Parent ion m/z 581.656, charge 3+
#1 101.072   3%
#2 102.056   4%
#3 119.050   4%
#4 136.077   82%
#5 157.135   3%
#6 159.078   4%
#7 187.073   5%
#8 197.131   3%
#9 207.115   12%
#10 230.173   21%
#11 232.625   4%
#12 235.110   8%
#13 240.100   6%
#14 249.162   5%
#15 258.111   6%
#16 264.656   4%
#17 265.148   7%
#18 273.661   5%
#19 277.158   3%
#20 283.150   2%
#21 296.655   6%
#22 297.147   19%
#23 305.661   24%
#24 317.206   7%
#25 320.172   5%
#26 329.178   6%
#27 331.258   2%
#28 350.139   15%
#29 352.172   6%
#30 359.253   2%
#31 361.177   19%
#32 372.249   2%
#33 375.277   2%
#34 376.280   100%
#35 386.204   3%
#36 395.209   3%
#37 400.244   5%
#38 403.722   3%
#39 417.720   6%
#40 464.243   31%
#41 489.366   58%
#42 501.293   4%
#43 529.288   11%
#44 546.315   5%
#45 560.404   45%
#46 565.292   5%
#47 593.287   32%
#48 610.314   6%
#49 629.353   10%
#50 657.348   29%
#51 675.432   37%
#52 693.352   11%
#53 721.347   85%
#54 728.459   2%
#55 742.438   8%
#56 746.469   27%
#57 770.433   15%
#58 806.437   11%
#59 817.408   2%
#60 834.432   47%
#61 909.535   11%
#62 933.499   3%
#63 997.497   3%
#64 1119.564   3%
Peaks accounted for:
mz,ion
101.072,imm Q
102.056,imm E
136.077,imm Y
159.078,internal-AD-CO
187.073,internal-AD
207.115,internal-YA-CO
230.173,cleaved tag
235.110,internal-YA
240.100,internal-EQ-H2O
249.162,internal-IY-CO
258.111,internal-EQ
277.158,internal-IY
317.206,b(1)
350.139,internal-YAD
359.253,y(1)-NH3
376.280,y(1)
400.244,b(2)-CH4SO
464.243,b(2)
489.366,y(2)
529.288,b(3)-CH4SO
560.404,y(3)
565.292,a(3)
593.287,b(3)
657.348,b(4)-CH4SO
675.432,y(4)
693.352,a(4)
721.347,b(4)
728.459,y(5)-H2O
746.469,y(5)
770.433,b(5)-CH4SO
806.437,a(5)
817.408,b(5)-NH3
834.432,b(5)
909.535,y(6)
933.499,b(6)-CH4SO
997.497,b(6)
1119.564,b(8)-CH4SO
Peptide matches:
  [+229.1629]-SM[+15.9949]EQIYADAIK[+229.1629] - 99%
Chemical formula: C71[13C]8H129N15[15N]2O24S | Calculated mass: 1741.9326 Da | Bond coverage: 10 of 10 | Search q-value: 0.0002 | Measured neutral mass: 1741.946 Da | Residues whose order the peaks leave open: none

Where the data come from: The sample originates from Desulfitobacterium hafniense DCB-2. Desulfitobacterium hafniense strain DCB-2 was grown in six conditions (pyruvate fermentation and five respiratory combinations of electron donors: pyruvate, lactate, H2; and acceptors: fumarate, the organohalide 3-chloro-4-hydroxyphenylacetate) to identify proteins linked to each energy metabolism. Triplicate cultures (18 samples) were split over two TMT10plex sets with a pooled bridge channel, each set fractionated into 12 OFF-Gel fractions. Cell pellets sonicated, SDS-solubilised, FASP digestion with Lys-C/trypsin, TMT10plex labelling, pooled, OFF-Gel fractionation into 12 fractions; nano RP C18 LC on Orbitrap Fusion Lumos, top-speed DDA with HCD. Sample conditions: strain: DCB-2; material: cells; extract: OFF-Gel peptide fraction; fraction: 01. The digest was prepared with trypsin. Fragmentation: HCD; instrument: Orbitrap Fusion Lumos.